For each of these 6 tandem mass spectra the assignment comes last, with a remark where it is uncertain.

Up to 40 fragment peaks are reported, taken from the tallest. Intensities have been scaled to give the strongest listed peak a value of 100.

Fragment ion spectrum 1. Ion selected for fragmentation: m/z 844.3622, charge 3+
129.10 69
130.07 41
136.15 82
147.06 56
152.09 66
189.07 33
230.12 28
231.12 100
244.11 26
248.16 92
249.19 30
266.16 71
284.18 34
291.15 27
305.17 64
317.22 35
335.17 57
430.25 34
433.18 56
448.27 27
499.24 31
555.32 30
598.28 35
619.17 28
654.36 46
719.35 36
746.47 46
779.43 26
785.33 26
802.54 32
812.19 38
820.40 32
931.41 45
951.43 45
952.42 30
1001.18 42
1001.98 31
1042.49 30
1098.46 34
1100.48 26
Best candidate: KHS[+79.9663]PGEITGPGGHFMTS[+79.9663]DSSLTK, 50%; else KHS[+79.9663]PGEITGPGGHFMTSDS[+79.9663]SLTK, 40%; else KHS[+79.9663]PGEITGPGGHFMT[+79.9663]SDSSLTK, 10%
Source protein: Microtubule-associated protein 1A (Map1a, Q9QYR6)
Residues: 1287-1309
Assigned peaks for the first candidate:
y1-H2O 129.10
y1 147.06
y2-H2O 230.12
y2 248.16
b2 266.16
b3-H3PO4 335.17
b3 433.18
y4 448.27
b13-H3PO4²⁺ 619.17
y7-H3PO4 719.35
p-H3PO4³⁺ 812.19
y8-H3PO4 820.40
y9-H3PO4 951.43
y9-H3PO4 M+1 952.42
y20-H3PO4²⁺ or y19²⁺ 1001.18
b19²⁺ 1042.49
y10-H3PO4 1098.46
b12-H3PO4 1100.48

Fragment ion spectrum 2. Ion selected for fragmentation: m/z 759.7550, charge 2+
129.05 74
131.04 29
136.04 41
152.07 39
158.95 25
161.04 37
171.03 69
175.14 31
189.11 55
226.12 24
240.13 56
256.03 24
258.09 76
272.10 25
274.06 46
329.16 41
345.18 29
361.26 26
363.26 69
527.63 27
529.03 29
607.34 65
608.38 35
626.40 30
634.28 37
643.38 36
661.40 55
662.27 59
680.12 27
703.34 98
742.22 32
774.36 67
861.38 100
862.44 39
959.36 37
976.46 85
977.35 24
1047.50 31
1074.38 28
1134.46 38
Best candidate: STSADS[+79.9663]ASS[+79.9663]SDTSR, 20%; else STSADS[+79.9663]ASSS[+79.9663]DTSR, 20%; else STSADS[+79.9663]ASSSDTS[+79.9663]R, 10%; else STSADSAS[+79.9663]S[+79.9663]SDTSR, 5%
Assigned peaks for the first candidate:
a2 161.04
b2-H2O 171.03
y1 175.14
b2 189.11
b3-H2O 258.09
b4-H2O 329.16
y3-H2O 345.18
y7-H3PO4²⁺ 361.26
y3 363.26
y9²⁺ 529.03
y6-H3PO4 634.28
y9-H3PO4 959.36
y10-H3PO4 1074.38

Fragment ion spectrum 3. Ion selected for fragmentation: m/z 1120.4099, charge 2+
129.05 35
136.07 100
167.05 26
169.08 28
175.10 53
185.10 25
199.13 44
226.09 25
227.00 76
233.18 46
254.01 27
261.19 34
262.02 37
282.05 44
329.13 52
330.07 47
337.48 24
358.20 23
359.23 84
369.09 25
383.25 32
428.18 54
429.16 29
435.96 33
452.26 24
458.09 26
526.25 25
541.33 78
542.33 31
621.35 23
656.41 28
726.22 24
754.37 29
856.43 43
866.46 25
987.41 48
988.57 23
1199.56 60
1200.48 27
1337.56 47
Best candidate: DSPYPESS[+79.9663]PDMAEDLS[+79.9663]PSR, 90%
Calculated monoisotopic mass: 2238.8065 Da
Source protein: Adhesion G protein-coupled receptor L2 (Adgrl2, Q8JZZ7)
Residues: 1408-1426
Order not shown by the fragments: D1-E13, D14-L15, S18-R19
Assigned peaks:
immonium Y 136.07
y1 or a2 175.10
b2-H2O 185.10
y2 262.02
b3-H2O 282.05
y3 359.23
y4-H3PO4 428.18
y4 526.25
y5-H3PO4 541.33
y5-H3PO4 M+1 542.33
y5-H2O 621.35
y6-H3PO4 656.41
y6 754.37
y8-H3PO4 856.43
y7-NH3 866.46
y9-H3PO4 987.41
y9-H3PO4 M+1 988.57
y11-H3PO4 1199.56

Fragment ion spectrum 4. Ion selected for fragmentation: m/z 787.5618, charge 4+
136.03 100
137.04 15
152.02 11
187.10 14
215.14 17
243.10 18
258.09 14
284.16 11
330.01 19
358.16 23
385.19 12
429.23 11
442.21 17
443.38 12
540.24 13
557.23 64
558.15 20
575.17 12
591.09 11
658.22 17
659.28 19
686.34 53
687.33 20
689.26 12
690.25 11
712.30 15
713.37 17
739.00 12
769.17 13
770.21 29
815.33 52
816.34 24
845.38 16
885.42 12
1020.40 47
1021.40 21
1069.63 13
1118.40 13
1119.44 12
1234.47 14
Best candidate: none found

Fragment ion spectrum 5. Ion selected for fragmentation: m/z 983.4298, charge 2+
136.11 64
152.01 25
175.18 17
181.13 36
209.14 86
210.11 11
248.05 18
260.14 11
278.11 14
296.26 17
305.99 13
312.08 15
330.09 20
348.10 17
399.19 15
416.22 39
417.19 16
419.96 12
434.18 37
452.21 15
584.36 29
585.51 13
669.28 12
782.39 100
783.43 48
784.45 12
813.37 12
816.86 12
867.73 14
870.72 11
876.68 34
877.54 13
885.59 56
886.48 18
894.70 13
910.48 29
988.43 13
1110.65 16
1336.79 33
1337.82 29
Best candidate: HASS[+79.9663]S[+79.9663]PESLKPTPAPGSR, 60%; else HAS[+79.9663]SS[+79.9663]PESLKPTPAPGSR, 20%; else HAS[+79.9663]S[+79.9663]SPESLKPTPAPGSR, 10%
Source protein: Serine/arginine repetitive matrix protein 2 (Srrm2, Q8BTI8)
Residues: 431-448
Assigned peaks for the first candidate:
y1 175.18
a2 181.13
b2 209.14
b3-H2O 278.11
b3 296.26
y4-NH3 399.19
y4 416.22
y6 584.36
y6 M+1 585.51
y8 782.39
y8 M+1 783.43
y9 910.48
y11 1110.65
y13 1336.79
y13 M+1 1337.82

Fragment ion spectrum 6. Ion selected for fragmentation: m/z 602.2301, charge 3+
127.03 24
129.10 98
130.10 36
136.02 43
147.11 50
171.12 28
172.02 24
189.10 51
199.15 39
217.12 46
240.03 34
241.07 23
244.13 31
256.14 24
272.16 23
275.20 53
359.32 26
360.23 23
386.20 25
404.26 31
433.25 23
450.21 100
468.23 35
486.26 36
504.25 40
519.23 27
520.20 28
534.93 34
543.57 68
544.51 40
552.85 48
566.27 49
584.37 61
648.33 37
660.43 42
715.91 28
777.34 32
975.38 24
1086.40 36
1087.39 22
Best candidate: GGGSESEQS[+79.9663]EEEDEKK, 75%; else GGGSES[+79.9663]EQSEEEDEKK, 20%
Source protein: AP-3 complex subunit beta-2 (Ap3b2, Q9JME5)
Residues: 728-743
Assigned peaks for the first candidate:
y1-H2O 129.10
y1 147.11
y2 275.20
y3-H2O 386.20
y3 404.26
b9²⁺ 450.21
y4 519.23
y5 648.33
y11-H3PO4²⁺ 660.43
y6 777.34
y8-H3PO4 975.38

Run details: Source organism: Mus musculus. For these measurements the instrument was Orbitrap Fusion Lumos. Low-resolution MS/MS; allow 0.5 m/z on fragment masses.